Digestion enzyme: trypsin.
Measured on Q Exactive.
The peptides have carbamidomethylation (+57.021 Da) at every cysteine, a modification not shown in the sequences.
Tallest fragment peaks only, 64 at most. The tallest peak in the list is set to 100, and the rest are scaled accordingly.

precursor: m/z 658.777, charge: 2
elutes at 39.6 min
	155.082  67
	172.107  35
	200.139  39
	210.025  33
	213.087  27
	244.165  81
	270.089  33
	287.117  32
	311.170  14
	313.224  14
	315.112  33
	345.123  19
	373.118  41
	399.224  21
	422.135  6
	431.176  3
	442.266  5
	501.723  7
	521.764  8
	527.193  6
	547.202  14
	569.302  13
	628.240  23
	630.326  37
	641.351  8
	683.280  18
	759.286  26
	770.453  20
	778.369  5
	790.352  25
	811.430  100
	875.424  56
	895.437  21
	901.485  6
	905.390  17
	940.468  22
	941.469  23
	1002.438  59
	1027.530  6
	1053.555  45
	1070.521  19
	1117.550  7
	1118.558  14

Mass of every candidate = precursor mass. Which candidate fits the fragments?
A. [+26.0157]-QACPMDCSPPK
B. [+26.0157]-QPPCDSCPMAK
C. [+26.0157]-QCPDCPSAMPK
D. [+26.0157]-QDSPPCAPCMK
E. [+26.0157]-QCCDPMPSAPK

Option C: [+26.0157]-QCPDCPSAMPK.

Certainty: highly likely
Fragment annotation: 155.082 -> b1, 244.165 -> y2, 287.117 -> a2, 315.112 -> b2, 345.123 -> internal CPS, 373.118 -> internal CPD, 501.723 -> y9 2+, 527.193 -> b4, 628.240 -> internal PDCPSA, 630.326 -> y6, 790.352 -> y7, 905.390 -> y8, 1002.438 -> y9